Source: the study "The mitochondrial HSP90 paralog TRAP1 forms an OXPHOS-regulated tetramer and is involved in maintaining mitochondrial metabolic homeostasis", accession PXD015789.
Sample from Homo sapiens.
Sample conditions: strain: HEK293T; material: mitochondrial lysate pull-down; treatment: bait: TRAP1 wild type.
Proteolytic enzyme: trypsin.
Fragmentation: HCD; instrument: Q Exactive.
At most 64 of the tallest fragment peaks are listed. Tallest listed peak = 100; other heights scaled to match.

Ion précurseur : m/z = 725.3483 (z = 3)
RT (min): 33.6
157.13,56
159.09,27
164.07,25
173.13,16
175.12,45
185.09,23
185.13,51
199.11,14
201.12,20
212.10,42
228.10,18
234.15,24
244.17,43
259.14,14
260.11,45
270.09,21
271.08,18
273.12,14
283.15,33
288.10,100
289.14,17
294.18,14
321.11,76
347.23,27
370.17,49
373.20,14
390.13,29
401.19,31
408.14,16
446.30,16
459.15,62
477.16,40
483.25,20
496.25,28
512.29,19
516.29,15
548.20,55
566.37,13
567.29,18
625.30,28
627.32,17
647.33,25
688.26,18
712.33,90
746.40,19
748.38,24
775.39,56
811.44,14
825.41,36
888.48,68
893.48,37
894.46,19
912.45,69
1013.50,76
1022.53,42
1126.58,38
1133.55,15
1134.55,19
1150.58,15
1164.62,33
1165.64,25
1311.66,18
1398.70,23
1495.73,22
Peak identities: 175.12: y1, 496.25: y4, 625.30: y5, 712.33: y6, 825.41: y7, 912.45: y8, 1013.50: y9, 1126.58: y10, 1311.66: y12, 1398.70: y13, 1495.73: y14, 748.38: y14^2, 321.11: b2, 408.14: b3, 647.33: y12-H2O^2, 390.13: b3-H2O, 477.16: b4-H2O, 548.20: b5-H2O, 164.07: a1, 273.12: int(SGQ), 370.17: int(PSGQ), 483.25: int(PSGQL)
Best candidate: [Formyl]-YESSALPSGQLTSLSEYASR (prob. 0.85) / something else (prob. 0.15)
Monoisotopic mass: 2173.0175 Da; Precursor mass error: +2.6 ppm; Share of listed intensity explained: 41%; Cleavages seen: 13 of 19; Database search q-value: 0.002; Neutral mass: 2173.023 Da; Residues the ladder does not order: Y1-E2, S4-L6, G9-Q10, Y17-S19